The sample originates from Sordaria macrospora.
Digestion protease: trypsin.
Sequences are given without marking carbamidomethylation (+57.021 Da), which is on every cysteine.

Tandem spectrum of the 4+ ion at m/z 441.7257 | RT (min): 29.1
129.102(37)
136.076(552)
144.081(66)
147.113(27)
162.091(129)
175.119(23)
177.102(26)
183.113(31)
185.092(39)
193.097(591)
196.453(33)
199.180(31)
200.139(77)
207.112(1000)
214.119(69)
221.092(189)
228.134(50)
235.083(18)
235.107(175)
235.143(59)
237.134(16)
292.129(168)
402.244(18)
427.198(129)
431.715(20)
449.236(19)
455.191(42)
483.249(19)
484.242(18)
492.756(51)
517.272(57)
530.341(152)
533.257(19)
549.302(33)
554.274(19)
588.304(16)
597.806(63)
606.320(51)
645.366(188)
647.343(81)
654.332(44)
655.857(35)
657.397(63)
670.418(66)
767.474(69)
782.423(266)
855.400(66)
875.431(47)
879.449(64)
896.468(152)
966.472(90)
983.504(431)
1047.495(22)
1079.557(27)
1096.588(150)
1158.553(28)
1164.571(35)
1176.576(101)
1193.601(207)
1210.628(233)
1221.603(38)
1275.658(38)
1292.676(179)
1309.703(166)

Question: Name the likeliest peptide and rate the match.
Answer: SFGYVNLSNHDNLRK
Reliability: confident, 99%

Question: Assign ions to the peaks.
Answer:
m/z 129.102: y1-18
m/z 136.076: Y immonium
m/z 147.113: y1
m/z 193.097: int(GY-28)
m/z 200.139: y3-17^2
m/z 207.112: a2
m/z 214.119: int(VN)
m/z 221.092: int(GY)
m/z 228.134: int(NL)
m/z 235.107: b2
m/z 292.129: b3
m/z 427.198: a4
m/z 455.191: b4
m/z 483.249: y8-18^2
m/z 530.341: y4
m/z 645.366: y5
m/z 782.423: y6
m/z 879.449: y7-17
m/z 896.468: y7
m/z 966.472: y8-17
m/z 983.504: y8
m/z 1079.557: y9-17
m/z 1096.588: y9
m/z 1193.601: y10-17
m/z 1210.628: y10
m/z 1292.676: y11-17
m/z 1309.703: y11